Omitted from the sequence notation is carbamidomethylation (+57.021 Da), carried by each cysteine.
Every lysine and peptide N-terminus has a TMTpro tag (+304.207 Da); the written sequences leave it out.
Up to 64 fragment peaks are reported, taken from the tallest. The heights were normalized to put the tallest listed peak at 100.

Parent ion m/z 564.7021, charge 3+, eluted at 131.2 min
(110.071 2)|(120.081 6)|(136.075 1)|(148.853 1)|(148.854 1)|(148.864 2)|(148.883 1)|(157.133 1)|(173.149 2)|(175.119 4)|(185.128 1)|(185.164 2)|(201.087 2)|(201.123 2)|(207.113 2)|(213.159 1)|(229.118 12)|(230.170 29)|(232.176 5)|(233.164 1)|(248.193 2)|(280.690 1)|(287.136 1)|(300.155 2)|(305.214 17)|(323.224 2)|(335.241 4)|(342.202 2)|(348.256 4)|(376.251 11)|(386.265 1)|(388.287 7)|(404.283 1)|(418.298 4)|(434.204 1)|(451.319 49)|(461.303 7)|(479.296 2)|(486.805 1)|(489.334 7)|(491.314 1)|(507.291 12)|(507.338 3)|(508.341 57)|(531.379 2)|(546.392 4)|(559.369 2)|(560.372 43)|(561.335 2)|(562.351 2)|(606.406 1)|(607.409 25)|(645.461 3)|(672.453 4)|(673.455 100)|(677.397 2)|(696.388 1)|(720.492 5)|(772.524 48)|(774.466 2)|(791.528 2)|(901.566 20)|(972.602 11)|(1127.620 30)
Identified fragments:
- 451.319: y1
- 508.341: y2
- 607.409: y3
- 720.492: y4
- 791.528: y5
- 376.251: b1
- 489.334: b2
- 560.372: b3
- 673.455: b4
- 772.524: b5
- 901.566: b6
- 972.602: b7
- 491.314: y2-17
- 348.256: a1
- 645.461: a4
- 157.133: internal LA-28
- 185.128: internal LA
- 185.164: internal IV-28
- 201.087: internal EA
- 201.123: internal VE-28
- 213.159: internal IV
- 229.118: internal VE
- 300.155: internal VEA
- 342.202: internal IVE
- 305.214: whole tag
Interpretation: ALAIVEALVGK (confidence 0.99)
Mods: only the fixed ones; Calculated monoisotopic mass: 1691.0842 Da; Error: +0.1 ppm; Matched intensity: 73%; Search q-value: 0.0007; From protein: Parkinson disease protein 7 homolog (Park7, Q99LX0); Neutral mass: 1691.084 Da; Cleavage: one end was not made by the enzyme

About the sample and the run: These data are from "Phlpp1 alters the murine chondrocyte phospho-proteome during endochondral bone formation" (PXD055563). In terms of species, the sample is from Mus musculus. Recorded for this sample: material: chondrocytes; extract: total protein (unenriched); fraction: 04. Digestion enzyme: trypsin. MS used: Orbitrap Fusion Lumos.